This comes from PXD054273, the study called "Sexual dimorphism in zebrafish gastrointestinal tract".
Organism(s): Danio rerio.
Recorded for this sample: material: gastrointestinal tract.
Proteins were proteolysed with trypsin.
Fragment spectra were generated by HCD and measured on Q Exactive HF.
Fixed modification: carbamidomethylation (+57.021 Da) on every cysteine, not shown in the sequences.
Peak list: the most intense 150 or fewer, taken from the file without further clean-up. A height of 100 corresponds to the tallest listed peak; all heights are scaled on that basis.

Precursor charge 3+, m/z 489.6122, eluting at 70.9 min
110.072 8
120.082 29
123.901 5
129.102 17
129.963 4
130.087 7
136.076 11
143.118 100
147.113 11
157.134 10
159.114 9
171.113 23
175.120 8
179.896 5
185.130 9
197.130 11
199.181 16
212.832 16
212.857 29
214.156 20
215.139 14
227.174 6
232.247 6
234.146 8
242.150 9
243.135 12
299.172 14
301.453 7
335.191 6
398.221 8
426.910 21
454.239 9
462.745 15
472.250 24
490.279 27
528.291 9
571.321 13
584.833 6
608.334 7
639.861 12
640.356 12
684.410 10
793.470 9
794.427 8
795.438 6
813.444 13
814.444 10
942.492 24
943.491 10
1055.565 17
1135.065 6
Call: GIQLLEELVHTSK
Estimated probability: 99%
Next best: none
Modifications: none
Chemical formula: C65H111N17O21
Theoretical neutral mass: 1465.8140 Da
Intensity explained: 65%
Bonds covered: 11 of 12
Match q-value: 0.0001
Protein match: Mitochondrial fission 1 protein (fis1, A0A2R8Q8G0)
Location: 54-66
Protein's organism: Danio rerio
Observed mass: 1465.815 Da
Order not shown by the fragments: G1-I2
Assigned peaks:
m/z 110.072: H immonium
m/z 129.102: y1-H2O
m/z 130.087: y1-NH3
m/z 143.118: a2
m/z 147.113: y1
m/z 171.113: b2
m/z 199.181: internal LL-CO
m/z 214.156: internal IQ-CO
m/z 215.139: internal LE-CO
m/z 227.174: internal LL
m/z 234.146: y2
m/z 242.150: internal IQ
m/z 243.135: internal LE
m/z 299.172: b3
m/z 335.191: y3
m/z 398.221: y7-H2O++
m/z 454.239: y4-H2O
m/z 462.745: y8-H2O++
m/z 472.250: y4
m/z 528.291: y9++
m/z 571.321: y5
m/z 584.833: y10++
m/z 608.334: b11-H2O++
m/z 639.861: y11-H2O++
m/z 684.410: y6
m/z 813.444: y7
m/z 814.444: y7 iso1
m/z 942.492: y8
m/z 943.491: y8 iso1
m/z 1055.565: y9